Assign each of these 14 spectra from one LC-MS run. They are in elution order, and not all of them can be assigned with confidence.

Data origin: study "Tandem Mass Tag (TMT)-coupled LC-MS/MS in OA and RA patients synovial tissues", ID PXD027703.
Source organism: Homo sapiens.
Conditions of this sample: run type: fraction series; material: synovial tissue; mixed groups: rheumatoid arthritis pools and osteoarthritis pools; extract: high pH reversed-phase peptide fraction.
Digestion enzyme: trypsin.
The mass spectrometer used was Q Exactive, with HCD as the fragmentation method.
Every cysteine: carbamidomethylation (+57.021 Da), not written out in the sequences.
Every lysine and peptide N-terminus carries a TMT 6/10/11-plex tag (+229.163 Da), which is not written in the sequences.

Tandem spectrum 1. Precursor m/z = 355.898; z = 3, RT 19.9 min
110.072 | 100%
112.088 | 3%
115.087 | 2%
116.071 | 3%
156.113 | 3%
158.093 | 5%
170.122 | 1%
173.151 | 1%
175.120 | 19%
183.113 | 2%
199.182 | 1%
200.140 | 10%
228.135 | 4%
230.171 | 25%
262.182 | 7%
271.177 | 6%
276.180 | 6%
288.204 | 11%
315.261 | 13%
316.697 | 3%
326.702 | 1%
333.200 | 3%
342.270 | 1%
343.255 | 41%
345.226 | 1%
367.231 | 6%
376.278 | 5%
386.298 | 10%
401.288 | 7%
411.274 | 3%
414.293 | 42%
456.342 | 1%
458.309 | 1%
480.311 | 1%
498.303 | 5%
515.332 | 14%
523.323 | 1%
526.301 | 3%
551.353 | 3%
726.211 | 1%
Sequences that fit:
1) LAHNILR (confident, 98%)
Fragment matches: 110.072 Imm-H | 414.293 b2 | 343.255 b1 | 230.171 cleaved tag | 175.120 y1 | 515.332 y4 | 315.261 a1 | 288.204 y2 | 386.298 a2 | 200.140 int. NI-CO | 401.288 y3 | 276.180 b3++ | 271.177 y2-NH3 | 158.093 y1-NH3 | 498.303 y4-NH3 | 228.135 int. NI | 551.353 b3 | 112.088 Imm-R-NH3 | 333.200 b4++ | 326.702 y5++

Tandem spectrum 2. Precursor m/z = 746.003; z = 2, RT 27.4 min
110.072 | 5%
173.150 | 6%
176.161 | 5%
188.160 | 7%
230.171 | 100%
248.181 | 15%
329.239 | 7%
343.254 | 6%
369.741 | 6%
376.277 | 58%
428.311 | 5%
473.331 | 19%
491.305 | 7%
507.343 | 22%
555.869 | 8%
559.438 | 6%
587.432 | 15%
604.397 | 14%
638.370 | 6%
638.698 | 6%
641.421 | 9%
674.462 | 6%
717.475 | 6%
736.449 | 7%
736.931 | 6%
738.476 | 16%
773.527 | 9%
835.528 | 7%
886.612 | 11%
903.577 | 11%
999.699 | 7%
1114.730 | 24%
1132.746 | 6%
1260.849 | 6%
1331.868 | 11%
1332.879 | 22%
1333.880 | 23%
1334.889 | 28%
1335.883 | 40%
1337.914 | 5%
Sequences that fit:
1) KSVLLDK isolated at M+1 (confident, 99%)
Fragment matches: 230.171 cleaved tag | 376.277 y1 | 1114.730 b6 | 587.432 b1 | 604.397 y3 | 886.612 b4 | 903.577 y6 | 773.527 b3 | 999.699 b5 | 491.305 y2 | 674.462 b2 | 559.438 a1 | 717.475 y4

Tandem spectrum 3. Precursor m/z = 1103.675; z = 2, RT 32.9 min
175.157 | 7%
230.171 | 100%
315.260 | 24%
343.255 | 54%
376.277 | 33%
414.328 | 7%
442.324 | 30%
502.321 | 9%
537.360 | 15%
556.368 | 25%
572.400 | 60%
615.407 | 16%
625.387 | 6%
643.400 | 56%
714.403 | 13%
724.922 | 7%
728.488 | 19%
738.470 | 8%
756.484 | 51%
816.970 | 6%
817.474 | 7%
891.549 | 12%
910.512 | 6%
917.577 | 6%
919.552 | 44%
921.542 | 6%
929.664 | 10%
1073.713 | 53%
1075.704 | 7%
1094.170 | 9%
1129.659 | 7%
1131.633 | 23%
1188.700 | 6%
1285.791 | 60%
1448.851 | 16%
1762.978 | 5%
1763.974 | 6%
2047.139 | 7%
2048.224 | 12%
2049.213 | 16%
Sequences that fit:
1) LVNSLYPDGSKPVK isolated at M+2 (confident, 99%)
Fragment matches: 230.171 cleaved tag | 1285.791 y8 | 572.400 y3 | 643.400 b4 | 343.255 b1 | 1073.713 y6 | 756.484 b5 | 919.552 b6 | 376.277 y1 | 442.324 b2 | 556.368 b3 | 315.260 a1 | 1131.633 b8 | 728.488 a5 | 615.407 a4 | 1448.851 y9 | 714.403 int. PDGSK | 891.549 a6 | 929.664 y4 | 502.321 int. GSK | 738.470 b5-H2O | 817.474 b11++ isotope | 414.328 a2 | 816.970 b11++ | 625.387 b4-H2O

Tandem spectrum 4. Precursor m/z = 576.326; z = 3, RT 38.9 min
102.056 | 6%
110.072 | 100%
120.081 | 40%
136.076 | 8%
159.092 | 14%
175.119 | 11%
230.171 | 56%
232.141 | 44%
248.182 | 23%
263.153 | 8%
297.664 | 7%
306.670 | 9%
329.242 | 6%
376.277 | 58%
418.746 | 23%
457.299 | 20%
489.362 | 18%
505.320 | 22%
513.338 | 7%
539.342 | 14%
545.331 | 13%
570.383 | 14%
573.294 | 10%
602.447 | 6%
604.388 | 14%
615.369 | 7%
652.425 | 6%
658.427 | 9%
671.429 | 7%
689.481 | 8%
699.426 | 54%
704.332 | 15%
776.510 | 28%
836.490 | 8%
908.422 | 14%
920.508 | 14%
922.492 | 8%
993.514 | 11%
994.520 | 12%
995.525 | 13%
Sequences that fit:
1) TGHSFWEIYK isolated at M+1 (probable, 90%)
Fragment matches: 110.072 Imm-H | 376.277 y1 | 230.171 cleaved tag | 120.081 Imm-F | 159.092 Imm-W | 539.342 y2 | 306.670 b4++ | 136.076 Imm-Y | 263.153 b3++ | 297.664 b4-H2O++ | 652.425 y3 | 102.056 Imm-E

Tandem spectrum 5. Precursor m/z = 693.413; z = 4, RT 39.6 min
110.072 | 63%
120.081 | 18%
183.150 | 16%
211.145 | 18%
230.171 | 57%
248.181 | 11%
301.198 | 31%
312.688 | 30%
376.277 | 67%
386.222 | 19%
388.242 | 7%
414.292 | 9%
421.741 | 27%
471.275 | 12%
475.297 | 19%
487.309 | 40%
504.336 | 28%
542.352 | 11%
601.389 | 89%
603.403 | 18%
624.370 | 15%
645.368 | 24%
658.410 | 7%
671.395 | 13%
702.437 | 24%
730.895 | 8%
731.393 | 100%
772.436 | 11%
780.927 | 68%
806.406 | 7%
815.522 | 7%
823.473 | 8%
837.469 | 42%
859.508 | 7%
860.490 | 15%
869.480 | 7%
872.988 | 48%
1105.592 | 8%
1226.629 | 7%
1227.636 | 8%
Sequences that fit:
1) NFTKPQDGDVIAPLITPQK isolated at M+1 (confident, 99%)
Fragment matches: 731.393 b9++ | 601.389 y3 | 780.927 b10++ | 376.277 y1 | 230.171 cleaved tag | 872.988 b12++ | 837.469 b11++ | 487.309 y2-NH3 | 301.198 y3++ | 504.336 y2 | 645.368 b7++ | 702.437 y4 | 475.297 b4++ | 211.145 int. PL | 120.081 Imm-F | 183.150 int. PL-CO | 815.522 y5

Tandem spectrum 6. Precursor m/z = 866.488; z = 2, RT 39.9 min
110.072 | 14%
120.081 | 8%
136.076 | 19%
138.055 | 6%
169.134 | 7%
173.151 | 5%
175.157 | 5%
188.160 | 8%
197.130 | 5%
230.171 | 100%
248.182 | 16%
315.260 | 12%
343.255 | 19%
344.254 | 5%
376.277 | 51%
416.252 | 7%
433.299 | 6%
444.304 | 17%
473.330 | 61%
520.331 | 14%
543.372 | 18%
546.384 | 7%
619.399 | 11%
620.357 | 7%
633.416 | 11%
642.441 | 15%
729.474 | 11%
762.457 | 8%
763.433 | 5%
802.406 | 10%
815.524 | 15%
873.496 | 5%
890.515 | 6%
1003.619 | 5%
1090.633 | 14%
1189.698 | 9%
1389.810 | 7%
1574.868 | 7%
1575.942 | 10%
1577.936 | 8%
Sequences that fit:
1) WWAEVQQTPK isolated at M+1 (likely, 65%)
Fragment matches: 230.171 cleaved tag | 473.330 y2 | 376.277 y1 | 802.406 b4 | 416.252 b1

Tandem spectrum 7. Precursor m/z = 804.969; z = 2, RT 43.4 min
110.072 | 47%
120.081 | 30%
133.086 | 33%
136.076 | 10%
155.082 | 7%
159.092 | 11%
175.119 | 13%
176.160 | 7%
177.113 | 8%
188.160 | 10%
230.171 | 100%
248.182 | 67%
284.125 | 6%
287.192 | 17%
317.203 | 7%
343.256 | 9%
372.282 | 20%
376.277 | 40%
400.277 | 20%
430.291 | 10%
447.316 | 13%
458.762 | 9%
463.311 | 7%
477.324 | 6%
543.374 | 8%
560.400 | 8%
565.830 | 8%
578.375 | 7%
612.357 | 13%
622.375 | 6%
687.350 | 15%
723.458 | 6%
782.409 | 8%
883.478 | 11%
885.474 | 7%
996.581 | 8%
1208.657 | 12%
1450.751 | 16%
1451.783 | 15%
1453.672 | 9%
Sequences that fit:
1) GLPDLCYLAK isolated at M+1 (confident, 99%)
Fragment matches: 230.171 cleaved tag | 376.277 y1 | 400.277 b2 | 372.282 a2 | 287.192 b1 | 447.316 y2 | 612.357 b4 | 1208.657 y8 | 430.291 y2-NH3 | 136.076 Imm-Y | 543.374 y3-NH3 | 996.581 y6 | 560.400 y3 | 885.474 b6 | 723.458 y4

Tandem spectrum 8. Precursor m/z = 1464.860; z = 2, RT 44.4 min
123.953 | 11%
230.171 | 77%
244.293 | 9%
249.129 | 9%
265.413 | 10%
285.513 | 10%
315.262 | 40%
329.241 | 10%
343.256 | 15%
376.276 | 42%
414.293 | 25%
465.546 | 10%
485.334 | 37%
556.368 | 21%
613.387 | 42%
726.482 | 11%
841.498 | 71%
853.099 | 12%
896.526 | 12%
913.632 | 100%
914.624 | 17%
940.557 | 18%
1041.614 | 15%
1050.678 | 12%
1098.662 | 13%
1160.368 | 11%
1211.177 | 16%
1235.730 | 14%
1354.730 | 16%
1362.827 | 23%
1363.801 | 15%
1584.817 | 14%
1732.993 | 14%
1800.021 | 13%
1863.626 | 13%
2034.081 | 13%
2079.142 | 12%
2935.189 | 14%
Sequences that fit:
1) IAAAGLDVTSPEPLPTNHPLLTLK isolated at M+2 (probable, 95%)
Fragment matches: 913.632 y6 | 230.171 cleaved tag | 841.498 b7 | 613.387 b5 | 376.276 y1 | 315.262 a1 | 485.334 b3 | 414.293 b2 | 1362.827 y10 | 556.368 b4 | 940.557 b8 | 1354.730 b12 | 1211.177 b22-NH3++ | 343.256 b1 | 1041.614 b9 | 1050.678 y7 | 726.482 b6

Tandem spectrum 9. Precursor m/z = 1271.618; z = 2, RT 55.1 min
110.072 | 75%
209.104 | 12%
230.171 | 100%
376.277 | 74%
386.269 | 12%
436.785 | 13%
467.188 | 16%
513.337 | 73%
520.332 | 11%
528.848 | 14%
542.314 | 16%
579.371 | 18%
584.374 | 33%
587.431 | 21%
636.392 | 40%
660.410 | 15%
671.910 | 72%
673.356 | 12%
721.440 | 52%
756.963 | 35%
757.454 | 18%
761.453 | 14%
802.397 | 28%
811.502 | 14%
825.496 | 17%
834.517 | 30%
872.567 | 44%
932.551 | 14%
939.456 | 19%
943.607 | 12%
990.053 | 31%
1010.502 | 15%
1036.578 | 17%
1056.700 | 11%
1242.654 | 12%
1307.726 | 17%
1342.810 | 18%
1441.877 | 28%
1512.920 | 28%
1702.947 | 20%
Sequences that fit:
1) PSQMEHAMETMMFTFHK isolated at M+1 (confident, 99%)
Fragment matches: 230.171 cleaved tag | 110.072 Imm-H | 376.277 y1 | 513.337 y2 | 802.397 b5 | 939.456 b6 | 542.314 b3 | 660.410 y3 | 1010.502 b7 | 761.453 y4 | 673.356 b4

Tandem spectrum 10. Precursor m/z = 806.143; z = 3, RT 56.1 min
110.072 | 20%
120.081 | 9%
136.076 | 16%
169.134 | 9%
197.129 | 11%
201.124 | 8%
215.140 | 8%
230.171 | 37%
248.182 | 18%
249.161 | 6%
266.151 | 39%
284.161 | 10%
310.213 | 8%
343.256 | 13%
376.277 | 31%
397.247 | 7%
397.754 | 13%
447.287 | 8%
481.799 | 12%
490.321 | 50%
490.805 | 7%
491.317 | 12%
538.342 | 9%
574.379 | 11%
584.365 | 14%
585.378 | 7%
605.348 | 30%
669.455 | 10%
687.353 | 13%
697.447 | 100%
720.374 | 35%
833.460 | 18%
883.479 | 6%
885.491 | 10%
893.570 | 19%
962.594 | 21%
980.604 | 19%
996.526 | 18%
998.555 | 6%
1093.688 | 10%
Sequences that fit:
1) LPSGLPVSLLTLYLDN[Deamidated]NK (confident, 99%)
Fragment matches: 697.447 b5 | 490.321 y2 | 266.151 int. PVS-H2O | 230.171 cleaved tag | 720.374 y4 | 376.277 y1 | 605.348 y3 | 962.594 b8-H2O | 980.604 b8 | 893.570 b7 | 996.526 y6 | 833.460 y5 | 136.076 Imm-Y | 584.365 b4 | 343.256 b1 | 197.129 int. PV | 669.455 a5 | 1093.688 b9 | 284.161 int. PVS | 169.134 int. PV-CO | 201.124 int. SL | 310.213 int. LPV | 215.140 int. LT | 397.247 int. LPVS

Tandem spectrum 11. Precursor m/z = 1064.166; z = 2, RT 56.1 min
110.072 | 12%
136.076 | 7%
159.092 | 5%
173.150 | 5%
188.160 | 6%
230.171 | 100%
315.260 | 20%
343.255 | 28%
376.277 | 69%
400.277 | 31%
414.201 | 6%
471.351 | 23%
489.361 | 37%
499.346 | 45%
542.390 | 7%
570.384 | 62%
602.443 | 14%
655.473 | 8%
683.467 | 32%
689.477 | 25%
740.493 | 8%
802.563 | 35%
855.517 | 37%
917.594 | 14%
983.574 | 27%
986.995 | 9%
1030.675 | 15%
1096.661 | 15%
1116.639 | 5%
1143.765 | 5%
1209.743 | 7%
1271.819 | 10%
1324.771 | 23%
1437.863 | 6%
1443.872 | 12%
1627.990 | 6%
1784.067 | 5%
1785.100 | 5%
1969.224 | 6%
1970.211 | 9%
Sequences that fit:
1) IGVAIGDQILDLSIIK isolated at M+1 (confident, 99%)
Fragment matches: 230.171 cleaved tag | 376.277 y1 | 570.384 b4 | 499.346 b3 | 855.517 b7 | 489.361 y2 | 802.563 y5 | 683.467 b5 | 400.277 b2 | 343.255 b1 | 983.574 b8 | 689.477 y4 | 471.351 a3 | 1324.771 b11 | 315.260 a1 | 1096.661 b9 | 1030.675 y7 | 602.443 y3 | 917.594 y6 | 1443.872 y11 | 1271.819 y9 | 655.473 a5 | 740.493 b6 | 542.390 a4 | 1209.743 b10 | 1627.990 y13 | 1437.863 b12 | 414.201 int. IGDQ | 1784.067 y15 | 1143.765 y8

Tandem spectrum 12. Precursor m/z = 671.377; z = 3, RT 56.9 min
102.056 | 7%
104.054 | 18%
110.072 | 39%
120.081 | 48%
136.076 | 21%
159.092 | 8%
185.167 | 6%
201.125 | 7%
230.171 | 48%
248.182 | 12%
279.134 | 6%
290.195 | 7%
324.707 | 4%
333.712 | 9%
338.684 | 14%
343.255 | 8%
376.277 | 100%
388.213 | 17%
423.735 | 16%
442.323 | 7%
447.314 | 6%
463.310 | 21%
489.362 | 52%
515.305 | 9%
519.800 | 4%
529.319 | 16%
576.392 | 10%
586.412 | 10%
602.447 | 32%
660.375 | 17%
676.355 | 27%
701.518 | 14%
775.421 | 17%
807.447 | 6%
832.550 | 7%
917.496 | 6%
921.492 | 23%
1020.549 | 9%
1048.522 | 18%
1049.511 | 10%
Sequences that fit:
1) DLAM[Oxidation]VASDMMVLLK isolated at M+1 (confident, 98%)
Fragment matches: 376.277 y1 | 489.362 y2 | 230.171 cleaved tag | 602.447 y3 | 676.355 b4 | 1048.522 b8 | 104.054 Imm-M | 775.421 b5 | 529.319 b3 | 701.518 y4 | 832.550 y5

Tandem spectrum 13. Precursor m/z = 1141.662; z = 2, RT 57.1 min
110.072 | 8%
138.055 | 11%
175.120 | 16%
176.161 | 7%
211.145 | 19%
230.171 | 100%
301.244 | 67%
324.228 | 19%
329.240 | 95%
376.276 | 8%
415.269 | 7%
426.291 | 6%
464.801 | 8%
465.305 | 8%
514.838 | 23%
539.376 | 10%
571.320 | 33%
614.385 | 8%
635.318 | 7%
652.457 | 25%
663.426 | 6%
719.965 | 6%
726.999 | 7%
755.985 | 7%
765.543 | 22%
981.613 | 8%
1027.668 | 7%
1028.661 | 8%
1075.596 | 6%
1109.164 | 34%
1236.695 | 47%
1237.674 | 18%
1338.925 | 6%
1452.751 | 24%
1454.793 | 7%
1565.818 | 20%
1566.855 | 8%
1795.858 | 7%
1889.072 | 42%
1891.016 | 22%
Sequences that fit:
1) VPLLLSEPINIIDALEM[Oxidation]R isolated at M+1 (probable, 90%)
Fragment matches: 230.171 cleaved tag | 329.240 b1 | 301.244 a1 | 1236.695 y11-CH4SO | 1889.072 y17-CH4SO | 571.320 y5-CH4SO | 652.457 b4 | 765.543 b5 | 324.228 int. PLL | 175.120 y1 | 539.376 b3 | 981.613 b7 | 635.318 y5 | 426.291 b2

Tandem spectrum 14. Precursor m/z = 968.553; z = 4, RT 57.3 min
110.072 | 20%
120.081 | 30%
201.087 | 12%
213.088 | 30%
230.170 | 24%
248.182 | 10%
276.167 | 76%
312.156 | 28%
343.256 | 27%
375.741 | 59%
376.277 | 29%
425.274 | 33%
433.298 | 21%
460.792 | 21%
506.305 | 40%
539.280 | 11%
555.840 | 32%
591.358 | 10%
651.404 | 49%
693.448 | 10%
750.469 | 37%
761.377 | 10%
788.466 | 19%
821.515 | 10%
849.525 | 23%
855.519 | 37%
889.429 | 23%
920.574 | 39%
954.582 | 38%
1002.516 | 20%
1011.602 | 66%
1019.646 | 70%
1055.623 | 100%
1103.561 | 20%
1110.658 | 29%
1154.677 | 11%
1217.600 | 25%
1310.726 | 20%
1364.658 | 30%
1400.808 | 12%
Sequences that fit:
1) LPPNVVAVPDVVQ[Deamidated]AAEDADILIFVVPHQFIGK isolated at M+1 (possible, 55%)
2) LPPNVVAVPDVVQAAEDADILIFVVPHQFIGK isolated at M+2 (unlikely, 30%)
Fragment matches, assuming the first: 1055.623 y7 | 1019.646 b8 | 651.404 b4 | 920.574 b7 | 954.582 y15-H2O++ | 750.469 b5 | 120.081 Imm-F | 213.088 int. PD | 376.277 y1 | 312.156 int. VPD | 343.256 b1 | 230.170 cleaved tag | 849.525 b6 | 433.298 y2 | 110.072 Imm-H | 1400.808 y10 | 201.087 int. Q[Deamidated]A | 1154.677 y8 | 821.515 y5 | 693.448 y4